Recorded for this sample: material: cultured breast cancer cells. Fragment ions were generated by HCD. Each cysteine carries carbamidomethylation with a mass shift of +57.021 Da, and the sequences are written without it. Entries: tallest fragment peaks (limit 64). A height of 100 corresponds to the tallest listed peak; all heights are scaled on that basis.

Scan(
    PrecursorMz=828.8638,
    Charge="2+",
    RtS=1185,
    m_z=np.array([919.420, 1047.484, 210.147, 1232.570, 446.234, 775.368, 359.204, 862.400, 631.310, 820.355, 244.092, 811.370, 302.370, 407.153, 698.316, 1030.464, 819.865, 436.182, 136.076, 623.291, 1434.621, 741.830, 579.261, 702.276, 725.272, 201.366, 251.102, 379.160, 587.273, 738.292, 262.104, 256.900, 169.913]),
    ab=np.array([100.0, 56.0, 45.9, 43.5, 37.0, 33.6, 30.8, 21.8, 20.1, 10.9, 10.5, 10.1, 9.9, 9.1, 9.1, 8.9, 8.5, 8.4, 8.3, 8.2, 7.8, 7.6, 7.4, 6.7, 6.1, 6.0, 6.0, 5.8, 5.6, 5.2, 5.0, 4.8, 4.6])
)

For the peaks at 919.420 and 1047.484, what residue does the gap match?
A gap of 128.064 fits glutamine (Q), residue mass 128.059.

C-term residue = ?
It is arginine (R).

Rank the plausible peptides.
SSSYGQQGSGSGQSPSR
Confidence: almost certain, 99%

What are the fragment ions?
  136.076 imm Y
  244.092 b3-H2O+
  251.102 internal SY
  262.104 b3+
  359.204 y3+
  407.153 b4-H2O+
  436.182 internal SYGQ
  446.234 y4+
  579.261 y12-H2O++
  631.310 y6+
  698.316 y14++
  741.830 y15++
  775.368 y8+
  819.865 prec-H2O++
  820.355 prec-NH3++
  862.400 y9+
  919.420 y10+
  1030.464 y11-NH3+
  1047.484 y11+
  1232.570 y13+

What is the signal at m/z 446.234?
Peak at m/z 446.234, assigned y4+: the last 4 residues (SPSR), charge 1+.

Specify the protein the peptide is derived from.
Hornerin (HRNR, Q86YZ3), residues 1816 to 1832.